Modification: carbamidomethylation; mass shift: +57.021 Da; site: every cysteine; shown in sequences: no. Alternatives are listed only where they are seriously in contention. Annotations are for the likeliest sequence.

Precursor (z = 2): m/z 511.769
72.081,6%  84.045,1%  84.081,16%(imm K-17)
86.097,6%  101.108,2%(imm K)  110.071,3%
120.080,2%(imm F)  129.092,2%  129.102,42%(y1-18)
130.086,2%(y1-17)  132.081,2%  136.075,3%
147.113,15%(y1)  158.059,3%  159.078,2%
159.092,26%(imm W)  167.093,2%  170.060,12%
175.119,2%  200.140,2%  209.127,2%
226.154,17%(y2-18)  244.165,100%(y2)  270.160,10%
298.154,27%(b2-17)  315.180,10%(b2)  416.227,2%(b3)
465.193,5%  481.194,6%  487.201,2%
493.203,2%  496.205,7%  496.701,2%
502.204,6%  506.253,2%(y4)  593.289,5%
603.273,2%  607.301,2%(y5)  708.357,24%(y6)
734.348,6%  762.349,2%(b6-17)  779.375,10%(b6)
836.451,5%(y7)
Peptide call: WKTTFDPK
Chance of being right: 0.99
Molecular formula: C49H71N11O13
Bond coverage: 6 of 7
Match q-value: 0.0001
Source protein: Plasma protease C1 inhibitor (SERPING1, P05155)
Protein's organism: Homo sapiens
Order taken from the database: F5-D6

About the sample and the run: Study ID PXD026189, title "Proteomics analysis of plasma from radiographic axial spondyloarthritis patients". In terms of species, the sample is from Homo sapiens. Sample details: material: depleted plasma; treatment: adalimumab; clinical group: axial spondyloarthritis, non-responder. Peptides were produced with trypsin as the protease. The instrument in this experiment was Q Exactive HF.